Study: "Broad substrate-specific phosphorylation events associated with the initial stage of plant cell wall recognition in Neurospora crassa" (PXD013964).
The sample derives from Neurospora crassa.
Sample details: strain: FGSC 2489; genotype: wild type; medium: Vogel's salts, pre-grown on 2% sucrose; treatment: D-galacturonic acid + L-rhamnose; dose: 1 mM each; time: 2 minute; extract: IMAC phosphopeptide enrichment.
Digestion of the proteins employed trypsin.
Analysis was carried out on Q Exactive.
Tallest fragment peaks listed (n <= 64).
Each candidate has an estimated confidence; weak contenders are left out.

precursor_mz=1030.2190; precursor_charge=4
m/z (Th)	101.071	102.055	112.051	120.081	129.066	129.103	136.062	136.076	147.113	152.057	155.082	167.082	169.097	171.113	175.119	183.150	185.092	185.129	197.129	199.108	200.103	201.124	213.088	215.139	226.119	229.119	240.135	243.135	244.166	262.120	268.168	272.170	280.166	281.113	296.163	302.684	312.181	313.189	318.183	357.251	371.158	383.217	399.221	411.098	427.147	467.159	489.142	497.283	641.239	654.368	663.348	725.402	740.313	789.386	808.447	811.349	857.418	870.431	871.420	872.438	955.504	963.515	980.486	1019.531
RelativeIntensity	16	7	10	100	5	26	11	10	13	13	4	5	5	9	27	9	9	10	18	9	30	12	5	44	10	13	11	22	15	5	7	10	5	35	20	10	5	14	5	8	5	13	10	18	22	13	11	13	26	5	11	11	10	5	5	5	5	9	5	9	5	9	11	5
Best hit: unidentified